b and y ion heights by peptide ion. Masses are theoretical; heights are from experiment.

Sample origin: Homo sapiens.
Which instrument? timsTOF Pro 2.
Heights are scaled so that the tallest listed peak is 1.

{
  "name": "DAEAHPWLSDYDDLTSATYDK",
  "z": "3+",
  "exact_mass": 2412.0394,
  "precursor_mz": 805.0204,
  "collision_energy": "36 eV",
  "mz_array": [316.114, 425.203, 597.288, 684.320, 700.791, 785.368, 807.342, 814.847, 898.452, 920.426, 1013.479, 1122.485, 1128.505],
  "intensity_array": [1.00, 0.69, 0.58, 0.70, 0.88, 0.27, 0.77, 0.65, 0.70, 0.54, 0.71, 0.76, 0.48],
  "label": ["b3+", "y3+", "y5+", "y6+", "b12++", "y7+", "b7+", "b14++", "y8+", "b8+", "y9+", "b10+", "y10+"]
}

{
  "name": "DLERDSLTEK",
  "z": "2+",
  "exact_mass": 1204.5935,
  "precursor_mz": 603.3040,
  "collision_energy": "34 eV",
  "mz_array": [276.155, 377.203, 514.262, 577.319, 629.289, 692.346, 716.321, 829.405, 848.447, 930.453, 977.490, 1059.495],
  "intensity_array": [0.51, 0.26, 0.25, 0.12, 0.82, 0.41, 0.45, 0.34, 0.17, 0.24, 0.25, 1.00],
  "label": ["y2+", "y3+", "b4+", "y5+", "b5+", "y6+", "b6+", "b7+", "y7+", "b8+", "y8+", "b9+"]
}

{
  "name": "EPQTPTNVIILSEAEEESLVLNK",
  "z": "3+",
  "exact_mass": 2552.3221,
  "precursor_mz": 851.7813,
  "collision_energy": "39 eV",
  "mz_array": [261.156, 374.240, 473.308, 566.298, 586.392, 673.424, 768.352, 802.467, 867.421, 931.509, 950.517, 980.505, 1060.552, 1093.589, 1131.589, 1206.673, 1260.632, 1293.705, 1347.664, 1460.748, 1573.832],
  "intensity_array": [0.87, 1.00, 0.58, 0.32, 0.56, 0.46, 0.44, 0.76, 0.09, 0.34, 0.08, 0.32, 0.33, 0.33, 0.08, 0.37, 0.30, 0.21, 0.31, 0.38, 0.08],
  "label": ["y2+", "y3+", "y4+", "y10++", "y5+", "y6+", "b7+", "y7+", "b8+", "y8+", "y17++", "b9+", "y9+", "b10+", "y10+", "b11+", "y11+", "b12+", "y12+", "y13+", "y14+"]
}

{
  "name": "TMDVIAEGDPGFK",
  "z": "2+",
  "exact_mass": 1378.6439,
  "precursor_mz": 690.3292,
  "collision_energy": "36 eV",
  "mz_array": [294.181, 348.122, 447.191, 448.255, 560.275, 563.282, 620.304, 631.312, 749.346, 820.384, 932.403, 933.468, 1032.536, 1086.477, 1147.563, 1278.604],
  "intensity_array": [0.24, 0.83, 0.37, 1.00, 0.42, 0.50, 0.42, 0.43, 0.61, 0.36, 0.42, 0.45, 0.23, 0.35, 0.47, 0.24],
  "label": ["y2+", "b3+", "b4+", "y4+", "b5+", "y5+", "y6+", "b6+", "y7+", "y8+", "b9+", "y9+", "y10+", "b11+", "y11+", "y12+"]
}

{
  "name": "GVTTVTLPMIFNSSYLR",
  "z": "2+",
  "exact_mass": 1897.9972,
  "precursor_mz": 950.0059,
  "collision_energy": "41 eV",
  "mz_array": [359.193, 458.261, 559.309, 672.393, 739.373, 769.445, 886.442, 999.526, 1130.566, 1160.638, 1227.619, 1340.703, 1441.751],
  "intensity_array": [0.16, 0.52, 1.00, 0.21, 0.44, 0.09, 0.62, 0.34, 0.28, 0.42, 0.38, 0.07, 0.21],
  "label": ["b4+", "b5+", "b6+", "b7+", "y6+", "b8+", "y7+", "y8+", "y9+", "b11+", "y10+", "y11+", "y12+"]
}

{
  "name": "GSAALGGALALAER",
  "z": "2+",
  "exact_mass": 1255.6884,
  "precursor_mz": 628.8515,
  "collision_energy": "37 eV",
  "mz_array": [216.098, 287.135, 304.162, 375.199, 457.241, 488.283, 514.262, 559.320, 585.299, 672.404, 743.441, 800.462, 857.484, 953.541, 970.568, 1041.605],
  "intensity_array": [0.26, 1.00, 0.46, 0.42, 0.48, 0.30, 0.25, 0.59, 0.35, 0.39, 0.12, 0.63, 0.93, 0.26, 0.34, 0.07],
  "label": ["b3+", "b4+", "y2+", "y3+", "b6+", "y4+", "b7+", "y5+", "b8+", "y6+", "y7+", "y8+", "y9+", "b12+", "y10+", "y11+"]
}

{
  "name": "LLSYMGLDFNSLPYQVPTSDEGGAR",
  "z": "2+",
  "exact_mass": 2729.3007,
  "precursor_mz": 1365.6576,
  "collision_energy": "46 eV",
  "mz_array": [303.178, 360.199, 608.311, 691.301, 889.401, 1116.528, 1354.671, 1376.644],
  "intensity_array": [0.22, 0.44, 0.35, 0.05, 1.00, 0.47, 0.05, 0.23],
  "label": ["y3+", "y4+", "b5+", "y7+", "y9+", "y11+", "b12+", "y13+"]
}

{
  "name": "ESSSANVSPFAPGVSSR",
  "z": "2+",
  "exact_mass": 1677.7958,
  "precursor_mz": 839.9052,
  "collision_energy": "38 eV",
  "mz_array": [349.183, 576.226, 602.326, 673.363, 675.294, 762.326, 820.431, 917.484, 1004.516, 1103.584, 1217.627, 1330.627, 1375.696],
  "intensity_array": [0.72, 0.37, 1.00, 0.50, 0.67, 0.71, 0.41, 0.49, 0.36, 0.49, 0.55, 0.44, 0.24],
  "label": ["y3+", "b6+", "y6+", "y7+", "b7+", "b8+", "y8+", "y9+", "y10+", "y11+", "y12+", "b14+", "y14+"]
}

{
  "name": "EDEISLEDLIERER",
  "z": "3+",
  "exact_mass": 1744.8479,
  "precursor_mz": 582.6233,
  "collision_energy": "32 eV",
  "mz_array": [245.077, 304.162, 374.119, 408.240, 465.754, 487.203, 530.275, 586.817, 589.305, 630.333, 686.875, 702.389, 751.396, 808.910, 815.473, 930.500, 1059.543, 1172.627, 1259.659],
  "intensity_array": [0.16, 0.31, 0.03, 0.72, 0.75, 0.12, 0.59, 0.21, 0.13, 1.00, 0.37, 0.17, 0.45, 0.18, 0.22, 0.08, 0.09, 0.15, 0.13],
  "label": ["b2+", "y2+", "b3+", "y6++", "y7++", "b4+", "y8++", "y9++", "y4+", "y10++", "y11++", "y5+", "y12++", "y13++", "y6+", "y7+", "y8+", "y9+", "y10+"]
}

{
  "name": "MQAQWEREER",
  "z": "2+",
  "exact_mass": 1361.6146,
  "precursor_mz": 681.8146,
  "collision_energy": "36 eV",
  "mz_array": [260.106, 304.162, 331.143, 589.305, 718.348, 904.427, 1032.486, 1059.468, 1103.523, 1188.510],
  "intensity_array": [0.12, 1.00, 0.68, 0.62, 0.22, 0.42, 0.42, 0.54, 0.09, 0.45],
  "label": ["b2+", "y2+", "b3+", "y4+", "y5+", "y6+", "y7+", "b8+", "y8+", "b9+"]
}

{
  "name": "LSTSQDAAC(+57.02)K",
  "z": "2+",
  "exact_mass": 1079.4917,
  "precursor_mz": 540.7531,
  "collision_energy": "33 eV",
  "mz_array": [307.143, 378.181, 449.218, 564.245, 692.303, 779.335, 880.383, 934.393, 967.415],
  "intensity_array": [1.00, 0.51, 0.71, 0.70, 0.49, 0.13, 0.97, 0.48, 0.58],
  "label": ["y2+", "y3+", "y4+", "y5+", "y6+", "y7+", "y8+", "b9+", "y9+"]
}

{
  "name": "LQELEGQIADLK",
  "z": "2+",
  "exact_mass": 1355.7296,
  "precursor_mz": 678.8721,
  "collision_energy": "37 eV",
  "mz_array": [242.150, 260.197, 371.193, 375.224, 446.261, 559.345, 613.319, 670.341, 687.404, 744.425, 798.399, 873.468, 986.552, 1097.547, 1115.594, 1243.653],
  "intensity_array": [0.87, 0.55, 1.00, 0.22, 0.33, 0.35, 0.68, 0.59, 0.40, 0.59, 0.33, 0.51, 0.29, 0.26, 0.45, 0.28],
  "label": ["b2+", "y2+", "b3+", "y3+", "y4+", "y5+", "b5+", "b6+", "y6+", "y7+", "b7+", "y8+", "y9+", "b10+", "y10+", "y11+"]
}

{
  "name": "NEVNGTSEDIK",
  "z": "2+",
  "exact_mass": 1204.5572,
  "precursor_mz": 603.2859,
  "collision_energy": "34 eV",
  "mz_array": [244.093, 260.197, 343.161, 375.224, 504.266, 591.298, 692.346, 749.368, 863.411, 962.479, 1091.521],
  "intensity_array": [0.64, 0.41, 0.60, 0.86, 0.36, 0.15, 0.39, 0.49, 1.00, 0.34, 0.14],
  "label": ["b2+", "y2+", "b3+", "y3+", "y4+", "y5+", "y6+", "y7+", "y8+", "y9+", "y10+"]
}

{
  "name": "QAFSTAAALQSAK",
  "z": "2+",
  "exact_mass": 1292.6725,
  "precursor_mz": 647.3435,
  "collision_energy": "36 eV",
  "mz_array": [347.171, 433.241, 434.203, 546.325, 606.288, 617.362, 688.399, 759.436, 860.484, 861.446, 947.516, 1094.584, 1165.621],
  "intensity_array": [0.36, 0.89, 0.64, 0.56, 0.50, 0.58, 0.66, 1.00, 0.34, 0.62, 0.52, 0.66, 0.73],
  "label": ["b3+", "y4+", "b4+", "y5+", "b6+", "y6+", "y7+", "y8+", "y9+", "b9+", "y10+", "y11+", "y12+"]
}